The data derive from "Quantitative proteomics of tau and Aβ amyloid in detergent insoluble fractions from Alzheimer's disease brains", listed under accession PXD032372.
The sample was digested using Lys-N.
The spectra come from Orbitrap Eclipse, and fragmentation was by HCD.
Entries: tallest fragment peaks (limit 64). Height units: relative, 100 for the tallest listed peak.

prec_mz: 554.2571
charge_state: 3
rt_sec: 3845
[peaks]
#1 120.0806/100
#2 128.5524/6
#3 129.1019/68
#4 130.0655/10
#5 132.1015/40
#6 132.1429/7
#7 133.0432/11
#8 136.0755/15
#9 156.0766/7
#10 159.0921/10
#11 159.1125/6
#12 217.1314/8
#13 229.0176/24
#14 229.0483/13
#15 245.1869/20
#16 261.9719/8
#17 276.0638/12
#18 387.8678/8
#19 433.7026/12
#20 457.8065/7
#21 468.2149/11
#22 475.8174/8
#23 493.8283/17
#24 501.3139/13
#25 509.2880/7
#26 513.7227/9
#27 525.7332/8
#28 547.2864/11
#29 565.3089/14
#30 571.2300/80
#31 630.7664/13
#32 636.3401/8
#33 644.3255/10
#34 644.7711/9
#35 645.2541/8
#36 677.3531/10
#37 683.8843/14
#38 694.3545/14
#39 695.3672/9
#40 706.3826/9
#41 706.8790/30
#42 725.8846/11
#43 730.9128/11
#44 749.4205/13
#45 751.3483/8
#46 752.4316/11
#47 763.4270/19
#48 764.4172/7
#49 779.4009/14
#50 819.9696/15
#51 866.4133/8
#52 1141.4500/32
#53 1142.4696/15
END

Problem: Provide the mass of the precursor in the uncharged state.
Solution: 1659.749 Da, obtained as 3 × (m/z − 1.00728).

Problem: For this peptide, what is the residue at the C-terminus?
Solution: It is leucine or isoleucine (L/I).

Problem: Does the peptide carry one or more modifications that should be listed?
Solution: Yes. To report: carbamidomethylation on C9.

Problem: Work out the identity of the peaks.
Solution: {"immonium F": 120.0806, "y1": 132.1015, "immonium C(cam)": 133.0432, "y2": 245.1869, "b8^2+": 433.7026, "b9^2+": 513.7227, "b5": 565.3089, "b10^2+": 571.2300, "b11^2+": 644.7711, "b6": 694.3545, "b8": 866.4133, "b10": 1141.4500}

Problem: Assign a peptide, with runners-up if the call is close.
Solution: KEHAVEGDC[Carbamidomethyl]DFQLL, probability 0.99

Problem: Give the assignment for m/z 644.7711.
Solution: What appears at m/z 644.7711 is b11^2+, namely the first 11 residues (KEHAVEGDCDF), charge 2+.

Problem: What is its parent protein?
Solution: Alpha-2-HS-glycoprotein (AHSG, P02765), residues 106 to 119.

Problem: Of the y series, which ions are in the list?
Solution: y1 and y2.